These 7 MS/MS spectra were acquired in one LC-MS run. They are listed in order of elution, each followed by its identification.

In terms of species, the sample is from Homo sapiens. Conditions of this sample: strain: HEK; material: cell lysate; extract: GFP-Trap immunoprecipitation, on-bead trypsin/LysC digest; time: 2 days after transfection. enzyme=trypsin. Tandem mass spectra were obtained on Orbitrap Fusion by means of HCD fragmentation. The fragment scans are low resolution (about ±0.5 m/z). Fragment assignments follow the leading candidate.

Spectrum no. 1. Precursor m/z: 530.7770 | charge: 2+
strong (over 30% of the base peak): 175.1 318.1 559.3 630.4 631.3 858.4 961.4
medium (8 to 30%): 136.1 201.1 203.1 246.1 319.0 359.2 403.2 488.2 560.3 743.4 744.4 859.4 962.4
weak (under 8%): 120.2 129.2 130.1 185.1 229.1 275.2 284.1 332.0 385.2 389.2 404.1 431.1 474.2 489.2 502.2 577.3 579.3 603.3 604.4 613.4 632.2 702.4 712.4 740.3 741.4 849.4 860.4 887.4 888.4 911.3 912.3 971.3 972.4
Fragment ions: y2 (246.1) | y3 (359.2) | y4 (488.2) | y5 (559.3) | y6 (630.4) | y7 (743.4) | y8 (858.4) | y9 (961.4) | b2 (203.1) | b3 (318.1) | b4 (431.1) | b5 (502.2) | b7 (702.4) | y2-NH3 (229.1) | y6-NH3 (613.4) | b2-H2O (185.1) | a4 (403.2) | a5 (474.2) | y1 or a2 (175.1) | y4 M+1 (489.2) | y5 M+1 (560.3) | y6 M+1 (631.3) | y7 M+1 (744.4) | y8 M+1 (859.4) | y9 M+1 (962.4)
Likeliest peptide: VCDIAAELAR, fairly high

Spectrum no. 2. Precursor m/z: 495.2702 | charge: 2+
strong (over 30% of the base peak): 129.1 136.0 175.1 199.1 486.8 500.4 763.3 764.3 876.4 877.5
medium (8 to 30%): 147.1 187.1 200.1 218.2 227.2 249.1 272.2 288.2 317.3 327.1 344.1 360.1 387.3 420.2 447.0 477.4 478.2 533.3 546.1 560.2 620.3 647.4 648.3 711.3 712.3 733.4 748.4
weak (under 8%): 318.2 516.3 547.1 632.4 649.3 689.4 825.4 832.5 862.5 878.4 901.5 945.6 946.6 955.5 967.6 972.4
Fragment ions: y1 (147.1) | y2 (218.2) | y3 (317.3) | y4 (420.2) | y5 (533.3) | y6 (648.3) | y7 (763.3) | y8 (876.4) | b2 (227.2) | y1-H2O (129.1) | y5-NH3 (516.3) | b8-H2O (825.4) | a2 (199.1) | y6 M+1 (649.3) | y7 M+1 (764.3) | y8 M+1 (877.5)
Likeliest peptide: ILDDICVAK, fairly high

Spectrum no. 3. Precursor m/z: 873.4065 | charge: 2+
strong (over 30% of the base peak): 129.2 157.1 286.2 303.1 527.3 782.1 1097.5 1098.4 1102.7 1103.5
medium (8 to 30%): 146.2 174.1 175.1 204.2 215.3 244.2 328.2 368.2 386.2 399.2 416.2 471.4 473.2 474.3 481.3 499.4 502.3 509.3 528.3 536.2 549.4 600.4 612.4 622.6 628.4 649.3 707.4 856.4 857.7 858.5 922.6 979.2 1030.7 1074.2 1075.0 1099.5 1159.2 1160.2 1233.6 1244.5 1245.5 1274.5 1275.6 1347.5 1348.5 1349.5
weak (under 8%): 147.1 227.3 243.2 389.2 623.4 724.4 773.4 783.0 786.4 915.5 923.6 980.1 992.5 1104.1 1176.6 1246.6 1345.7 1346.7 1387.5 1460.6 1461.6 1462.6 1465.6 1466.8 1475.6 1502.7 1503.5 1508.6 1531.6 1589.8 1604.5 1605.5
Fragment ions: y1 (147.1) | y2 (204.2) | y5 (527.3) | y6 (628.4) | y10 (1097.5) | y10²⁺ (549.4) | y11 (1244.5) | y12 (1347.5) | y13 (1460.6) | y14 (1589.8) | b2 (157.1) | b3 (286.2) | b4 (399.2) | b5 (502.3) | b6 (649.3) | y5-H2O (509.3) | y14-H2O²⁺ (786.4) | a5 (474.3) | a2 or y1-H2O (129.2) | y5 M+1 (528.3) | y10 M+1 (1098.4) | y11 M+1 (1245.5) | y12 M+1 (1348.5) | y13 M+1 (1461.6)
Likeliest peptide: GVELCFPENETPPEGK, fairly high

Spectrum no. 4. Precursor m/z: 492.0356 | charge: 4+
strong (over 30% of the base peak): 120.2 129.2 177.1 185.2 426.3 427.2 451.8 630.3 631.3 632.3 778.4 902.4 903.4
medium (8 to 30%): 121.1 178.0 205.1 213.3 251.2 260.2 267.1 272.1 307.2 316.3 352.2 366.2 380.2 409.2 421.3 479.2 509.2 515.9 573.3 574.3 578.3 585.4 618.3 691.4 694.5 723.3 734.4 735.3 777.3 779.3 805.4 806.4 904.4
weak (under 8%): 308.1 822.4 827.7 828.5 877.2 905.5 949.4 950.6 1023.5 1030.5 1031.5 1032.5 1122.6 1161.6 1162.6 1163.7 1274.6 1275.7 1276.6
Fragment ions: y3 (421.3) | y5 (631.3) | y5²⁺ (316.3) | y6 (734.4) | y7 (805.4) | y8 (902.4) | y8²⁺ (451.8) | y9 (1030.5) | y10 (1161.6) | y11 (1274.6) | y12²⁺ (694.5) | y13³⁺ (509.2) | y14²⁺ (827.7) | y15²⁺ (877.2) | y16³⁺ (618.3) | b2 (213.3) | b5 (578.3) | b6 (691.4) | a2 (185.2) | y9²⁺ or b14³⁺ (515.9) | imm F (120.2) | y5 M+1 (632.3) | y6 M+1 (735.3) | y7 M+1 (806.4) | y8 M+1 (903.4) | y9 M+1 (1031.5) | y10 M+1 (1162.6) | y11 M+1 (1275.7)
Likeliest peptide: IVVEHIIMKPACPLFVR, fairly high

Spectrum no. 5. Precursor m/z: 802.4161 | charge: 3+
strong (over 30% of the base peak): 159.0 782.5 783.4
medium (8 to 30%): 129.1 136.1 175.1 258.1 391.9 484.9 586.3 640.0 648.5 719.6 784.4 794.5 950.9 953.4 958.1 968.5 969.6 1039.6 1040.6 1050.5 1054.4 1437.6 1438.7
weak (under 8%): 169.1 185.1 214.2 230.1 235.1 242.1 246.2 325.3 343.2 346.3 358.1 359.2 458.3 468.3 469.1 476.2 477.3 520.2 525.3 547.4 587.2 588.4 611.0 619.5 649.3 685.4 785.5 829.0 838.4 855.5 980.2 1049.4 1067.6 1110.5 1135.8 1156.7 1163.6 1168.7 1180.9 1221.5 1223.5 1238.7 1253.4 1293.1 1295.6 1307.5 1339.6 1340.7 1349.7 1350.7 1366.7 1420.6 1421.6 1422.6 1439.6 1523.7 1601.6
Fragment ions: y1 (175.1) | y4 (458.3) | y5 (586.3) | y6 (685.4) | y7 (782.5) | y7²⁺ (391.9) | y8 (968.5) | y8²⁺ (484.9) | y9 (1039.6) | y10 (1110.5) | y13 (1339.6) | y15 (1523.7) | b2 (242.1) | b9 (953.4) | b13 (1295.6) | b13²⁺ (648.5) | b14 (1366.7) | b15 (1437.6) | b15²⁺ (719.6) | b10-NH3 (1049.4) | b15-NH3 (1420.6) | b21-H2O²⁺ (1050.5) | a2 (214.2) | imm W (159.0) | y5 M+1 (587.2) | y7 M+1 (783.4) | y8 M+1 (969.6) | y9 M+1 (1040.6) | y13 M+1 (1340.7) | b15-NH3 M+1 (1421.6) | b15 M+1 (1438.7)
Likeliest peptide: QIEGHTICALGDGAAWPVQGLIR, fairly high

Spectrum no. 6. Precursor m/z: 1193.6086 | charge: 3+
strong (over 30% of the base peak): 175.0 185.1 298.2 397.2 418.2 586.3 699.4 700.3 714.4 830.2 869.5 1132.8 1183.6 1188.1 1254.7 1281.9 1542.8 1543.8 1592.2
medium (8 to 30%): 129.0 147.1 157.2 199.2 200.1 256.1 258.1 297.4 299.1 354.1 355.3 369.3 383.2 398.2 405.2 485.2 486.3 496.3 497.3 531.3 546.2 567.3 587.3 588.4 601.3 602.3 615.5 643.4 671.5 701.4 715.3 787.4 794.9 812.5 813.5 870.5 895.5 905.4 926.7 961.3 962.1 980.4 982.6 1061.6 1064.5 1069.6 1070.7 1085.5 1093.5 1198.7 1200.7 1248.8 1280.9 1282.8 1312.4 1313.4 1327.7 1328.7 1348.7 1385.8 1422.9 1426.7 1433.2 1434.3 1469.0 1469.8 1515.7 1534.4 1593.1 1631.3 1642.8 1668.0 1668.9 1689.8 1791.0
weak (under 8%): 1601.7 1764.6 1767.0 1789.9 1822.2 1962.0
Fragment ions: y1 (175.0) | y3 (418.2) | y4 (531.3) | y5 (602.3) | y6 (699.4) | y7 (812.5) | y8 (869.5) | y9 (982.6) | y10 (1069.6) | y11 (1183.6) | y12 (1254.7) | y13 (1385.8) | y15 (1601.7) | y18²⁺ (961.3) | y24²⁺ (1312.4) | y26²⁺ (1433.2) | y27²⁺ (1469.0) | y29²⁺ (1592.2) | y29³⁺ (1061.6) | b2 (185.1) | b3 (298.2) | b4 (397.2) | b5 (496.3) | b6 (643.4) | b7 (714.4) | b15²⁺ (830.2) | b22²⁺ (1198.7) | b18-H2O²⁺ (980.4) | b29-H2O²⁺ (1515.7) | y17²⁺ or b16²⁺ (895.5) | b4 M+1 (398.2) | y6 M+1 (700.3) | b7 M+1 (715.3) | y8 M+1 (870.5)
Likeliest peptide: AILVVFANKQDMEQAMTSSEMANSLGLPALKDR, high

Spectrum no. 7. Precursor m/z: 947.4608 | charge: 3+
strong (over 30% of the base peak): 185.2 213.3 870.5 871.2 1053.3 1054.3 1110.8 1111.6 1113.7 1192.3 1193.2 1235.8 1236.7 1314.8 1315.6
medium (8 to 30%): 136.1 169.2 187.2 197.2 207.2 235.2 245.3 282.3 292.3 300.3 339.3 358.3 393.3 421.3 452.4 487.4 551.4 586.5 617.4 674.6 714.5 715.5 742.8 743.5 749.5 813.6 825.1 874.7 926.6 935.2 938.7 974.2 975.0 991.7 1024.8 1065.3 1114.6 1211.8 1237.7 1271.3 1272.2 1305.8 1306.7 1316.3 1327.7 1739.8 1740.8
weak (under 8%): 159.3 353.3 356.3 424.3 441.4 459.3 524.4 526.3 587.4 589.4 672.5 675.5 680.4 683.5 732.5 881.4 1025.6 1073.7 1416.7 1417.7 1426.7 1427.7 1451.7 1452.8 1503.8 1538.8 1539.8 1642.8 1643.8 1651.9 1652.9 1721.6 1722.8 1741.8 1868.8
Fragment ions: y6 (749.5) | y11²⁺ (674.6) | y13²⁺ (825.1) | y14²⁺ (874.7) | y15²⁺ (938.7) | y16²⁺ (974.2) | y17²⁺ (1024.8) | y17³⁺ (683.5) | y18²⁺ (1053.3) | y19²⁺ (1110.8) | y20²⁺ (1192.3) | y21²⁺ (1235.8) | y22²⁺ (1271.3) | y23²⁺ (1314.8) | b2 (213.3) | b3 (300.3) | y23-H2O²⁺ (1305.8) | b3-H2O (282.3) | b4-H2O (353.3) | a2 (185.2) | imm Y (136.1) | imm W (159.3)
Likeliest peptide: LVSASYDGTAQVWDALREEPLCNFR, fairly high